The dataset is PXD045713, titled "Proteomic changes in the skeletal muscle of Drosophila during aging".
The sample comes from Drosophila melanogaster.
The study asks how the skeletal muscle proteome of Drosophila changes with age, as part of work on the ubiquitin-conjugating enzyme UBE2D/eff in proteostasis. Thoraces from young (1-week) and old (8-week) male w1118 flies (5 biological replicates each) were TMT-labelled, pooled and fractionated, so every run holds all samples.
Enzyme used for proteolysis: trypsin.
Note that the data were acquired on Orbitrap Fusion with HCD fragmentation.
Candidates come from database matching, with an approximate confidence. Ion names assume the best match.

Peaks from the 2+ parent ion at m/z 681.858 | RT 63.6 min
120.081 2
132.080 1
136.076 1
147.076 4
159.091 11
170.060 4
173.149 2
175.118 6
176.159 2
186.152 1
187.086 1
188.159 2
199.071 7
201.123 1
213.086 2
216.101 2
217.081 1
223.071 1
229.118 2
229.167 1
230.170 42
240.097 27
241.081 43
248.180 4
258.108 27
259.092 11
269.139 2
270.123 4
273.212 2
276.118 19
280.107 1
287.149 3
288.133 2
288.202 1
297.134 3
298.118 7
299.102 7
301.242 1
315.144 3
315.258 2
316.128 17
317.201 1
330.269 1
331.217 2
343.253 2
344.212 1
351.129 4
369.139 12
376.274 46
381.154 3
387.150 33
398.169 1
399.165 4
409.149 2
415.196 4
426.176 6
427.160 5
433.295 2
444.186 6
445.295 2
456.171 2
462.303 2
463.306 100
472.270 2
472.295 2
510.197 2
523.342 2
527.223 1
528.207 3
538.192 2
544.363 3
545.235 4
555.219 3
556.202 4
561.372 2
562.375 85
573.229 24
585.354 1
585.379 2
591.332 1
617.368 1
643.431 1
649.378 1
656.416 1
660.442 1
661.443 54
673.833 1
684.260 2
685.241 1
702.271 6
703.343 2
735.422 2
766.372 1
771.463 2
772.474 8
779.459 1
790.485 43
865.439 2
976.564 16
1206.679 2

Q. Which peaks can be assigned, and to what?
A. 159.09: Imm-W, 201.12: int. EV-CO, 229.12: int. EV, 230.17: intact tag, 240.10: int. EQ-H2O, 241.08: b2-H2O, 258.11: int. EQ, 259.09: b2, 287.15: int. QW-CO, 288.13: int. WE-CO, 298.12: int. WE-H2O, 315.14: int. QW, 316.13: int. WE, 369.14: b3-H2O, 376.27: y1, 387.15: b3, 415.20: int. WEV, 426.18: int. EQW-H2O, 444.19: int. EQW, 445.30: y2-H2O, 463.31: y2, 544.36: y3-H2O, 545.24: a4, 555.22: b4-H2O, 556.20: b4-NH3, 562.38: y3, 573.23: b4, 643.43: y4-H2O, 661.44: y4, 684.26: b5-H2O, 685.24: b5-NH3, 702.27: b5, 772.47: y5-H2O, 790.49: y5, 976.56: y6

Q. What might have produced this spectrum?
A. [Acetyl]-SEQWEVVSK[TMT6plex]
Reliability: almost certain, 99%

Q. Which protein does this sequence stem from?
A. AT01533p (Tmem214, Q9VKM7), residues 2 to 10.

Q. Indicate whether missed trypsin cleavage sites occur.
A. Zero missed sites.

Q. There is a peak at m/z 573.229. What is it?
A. The peak at m/z 573.229 is assigned to b4, which represents the first 4 residues (SEQW), charge 1+.

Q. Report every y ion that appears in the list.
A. y1, y2, y3, y4, y5 and y6.